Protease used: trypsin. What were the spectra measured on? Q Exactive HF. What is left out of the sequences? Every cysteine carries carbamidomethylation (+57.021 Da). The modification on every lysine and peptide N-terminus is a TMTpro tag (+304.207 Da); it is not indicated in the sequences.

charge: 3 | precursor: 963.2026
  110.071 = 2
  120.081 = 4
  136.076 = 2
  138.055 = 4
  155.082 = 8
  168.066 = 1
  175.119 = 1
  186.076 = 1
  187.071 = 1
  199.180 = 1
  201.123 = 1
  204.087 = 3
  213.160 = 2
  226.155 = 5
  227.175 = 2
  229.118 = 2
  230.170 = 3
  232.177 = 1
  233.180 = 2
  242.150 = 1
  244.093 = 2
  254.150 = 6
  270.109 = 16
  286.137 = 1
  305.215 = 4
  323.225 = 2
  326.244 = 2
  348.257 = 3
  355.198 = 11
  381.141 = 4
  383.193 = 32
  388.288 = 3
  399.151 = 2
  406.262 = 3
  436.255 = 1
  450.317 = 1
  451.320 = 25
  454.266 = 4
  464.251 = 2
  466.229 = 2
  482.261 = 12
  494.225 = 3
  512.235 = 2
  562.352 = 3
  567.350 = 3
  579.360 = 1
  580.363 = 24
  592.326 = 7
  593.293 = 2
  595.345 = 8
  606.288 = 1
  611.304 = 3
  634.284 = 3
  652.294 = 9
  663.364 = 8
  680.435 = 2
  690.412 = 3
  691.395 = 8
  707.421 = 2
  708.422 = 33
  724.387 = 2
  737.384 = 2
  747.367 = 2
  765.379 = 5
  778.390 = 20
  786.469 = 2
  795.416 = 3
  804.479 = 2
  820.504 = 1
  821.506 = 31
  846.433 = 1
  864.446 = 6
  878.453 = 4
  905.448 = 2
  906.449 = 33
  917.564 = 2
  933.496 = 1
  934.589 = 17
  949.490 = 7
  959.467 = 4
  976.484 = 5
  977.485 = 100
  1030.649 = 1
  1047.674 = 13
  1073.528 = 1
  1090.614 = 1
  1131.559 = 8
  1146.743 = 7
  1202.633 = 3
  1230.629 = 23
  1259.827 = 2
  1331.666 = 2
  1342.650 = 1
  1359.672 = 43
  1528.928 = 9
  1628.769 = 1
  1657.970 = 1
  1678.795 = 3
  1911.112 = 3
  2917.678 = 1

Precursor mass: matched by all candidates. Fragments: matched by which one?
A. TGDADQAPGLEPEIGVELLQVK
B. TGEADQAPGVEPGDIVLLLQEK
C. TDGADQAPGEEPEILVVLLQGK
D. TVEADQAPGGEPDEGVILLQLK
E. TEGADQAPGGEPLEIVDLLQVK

B.

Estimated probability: 0.99
Annotation:
y1	451.320
y2	580.363
y3	708.422
y4	821.506
y5	934.589
y6	1047.674
y7	1146.743
y8	1259.827
y11	1528.928
y12	1657.970
y15	1911.112
b1	406.262
b3	592.326
b4	663.364
b5	778.390
b6	906.449
b7	977.485
b9	1131.559
b10	1230.629
b11	1359.672
b14	1628.769
y2-H2O	562.352
y3-H2O	690.412
y3-NH3	691.395
y4-NH3	804.479
y5-NH3	917.564
y6-NH3	1030.649
b7-H2O	959.467
b11-NH3	1342.650
a6	878.453
a7	949.490
a10	1202.633
internal-PG	155.082
internal-GE	187.071
internal-LL-CO	199.180
internal-VE-CO	201.123
internal-IV	213.160
internal-LL	227.175
internal-VE	229.118
internal-LQ	242.150
internal-DQ	244.093
internal-PGV	254.150
internal-PGD	270.109
internal-IVL	326.244
internal-PGVE	383.193
internal-EPGD	399.151
internal-PGDIV	482.261
internal-PGDIVL	595.345
tag ion	305.215